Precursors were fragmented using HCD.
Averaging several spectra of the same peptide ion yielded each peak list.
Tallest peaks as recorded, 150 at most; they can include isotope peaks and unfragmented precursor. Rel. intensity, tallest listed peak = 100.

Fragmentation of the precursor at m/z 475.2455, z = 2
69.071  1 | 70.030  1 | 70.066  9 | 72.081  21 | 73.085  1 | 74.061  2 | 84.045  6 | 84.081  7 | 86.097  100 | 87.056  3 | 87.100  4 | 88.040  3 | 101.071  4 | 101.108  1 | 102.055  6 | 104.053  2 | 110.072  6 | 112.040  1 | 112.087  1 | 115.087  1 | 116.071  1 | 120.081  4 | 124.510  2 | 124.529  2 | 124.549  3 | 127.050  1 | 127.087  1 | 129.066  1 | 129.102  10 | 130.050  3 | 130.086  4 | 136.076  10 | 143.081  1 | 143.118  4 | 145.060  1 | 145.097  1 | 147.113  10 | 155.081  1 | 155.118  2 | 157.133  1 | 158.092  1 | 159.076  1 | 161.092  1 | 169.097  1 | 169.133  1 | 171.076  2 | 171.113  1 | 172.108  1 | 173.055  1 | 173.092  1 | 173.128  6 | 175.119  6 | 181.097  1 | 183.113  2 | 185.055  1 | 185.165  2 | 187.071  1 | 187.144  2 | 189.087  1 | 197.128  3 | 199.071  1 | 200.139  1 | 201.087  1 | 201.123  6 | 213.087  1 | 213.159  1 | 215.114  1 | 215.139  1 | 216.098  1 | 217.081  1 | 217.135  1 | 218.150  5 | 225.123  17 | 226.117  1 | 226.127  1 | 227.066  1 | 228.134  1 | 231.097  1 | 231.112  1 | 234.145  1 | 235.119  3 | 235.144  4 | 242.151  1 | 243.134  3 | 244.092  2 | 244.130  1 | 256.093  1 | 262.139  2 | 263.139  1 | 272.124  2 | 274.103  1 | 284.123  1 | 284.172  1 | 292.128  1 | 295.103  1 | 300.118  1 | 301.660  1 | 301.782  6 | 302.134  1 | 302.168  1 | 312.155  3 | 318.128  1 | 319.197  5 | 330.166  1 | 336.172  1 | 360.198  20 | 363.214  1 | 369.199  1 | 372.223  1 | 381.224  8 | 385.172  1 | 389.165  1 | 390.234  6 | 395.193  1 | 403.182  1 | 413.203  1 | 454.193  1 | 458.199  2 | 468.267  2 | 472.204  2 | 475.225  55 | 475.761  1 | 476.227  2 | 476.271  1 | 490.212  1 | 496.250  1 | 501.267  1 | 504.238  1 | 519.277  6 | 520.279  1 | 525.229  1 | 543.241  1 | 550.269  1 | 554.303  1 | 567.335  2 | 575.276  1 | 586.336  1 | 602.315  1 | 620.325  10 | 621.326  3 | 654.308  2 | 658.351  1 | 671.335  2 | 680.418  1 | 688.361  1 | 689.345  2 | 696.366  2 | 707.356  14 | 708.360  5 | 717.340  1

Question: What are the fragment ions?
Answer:
  74.061 T immonium
  84.045 E-H2O immonium
  84.081 K-NH3 immonium
  86.097 L/I immonium
  87.100 L/I immonium 13C
  101.108 K immonium
  102.055 a1
  129.102 y1-H2O
  130.050 b1
  130.086 y1-NH3
  145.097 int. AT-CO
  147.113 y1
  155.081 int. AT-H2O
  161.092 int. ST-CO
  171.076 int. ST-H2O
  173.092 int. AT
  189.087 int. ST
  200.139 y2-H2O
  201.087 int. EA
  201.123 y2-NH3
  213.087 int. TE-H2O
  215.139 a2
  218.150 y2
  225.123 b2-H2O
  226.117 int. ATA-H2O
  226.127 b2-H2O 13C
  231.097 int. TE
  243.134 b2
  244.130 int. ATA
  284.123 int. TEA-H2O
  300.118 int. STE-H2O
  301.660 y6-H2O²⁺
  302.134 int. TEA
  302.168 a3
  312.155 b3-H2O
  318.128 int. STE
  319.197 y3
  330.166 b3
  372.223 y4-H2O
  389.165 int. STEA
  390.234 y4
  403.182 int. TEAT
  413.203 b4-H2O
  501.267 y5-H2O
  519.277 y5
  520.279 y5 13C
  602.315 y6-H2O
  620.325 y6
  621.326 y6 13C
  689.345 y7-H2O
  707.356 y7
  708.360 y7 13C

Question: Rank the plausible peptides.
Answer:
1) [+42.0106]-SLSTEATAK (confident)

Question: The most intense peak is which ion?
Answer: For m/z 86.097, the assignment is L/I immonium: the immonium ion of leucine or isoleucine.

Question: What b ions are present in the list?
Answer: b1, b2 and b3.

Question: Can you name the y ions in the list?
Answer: y1, y2, y3, y4, y5, y6 and y7.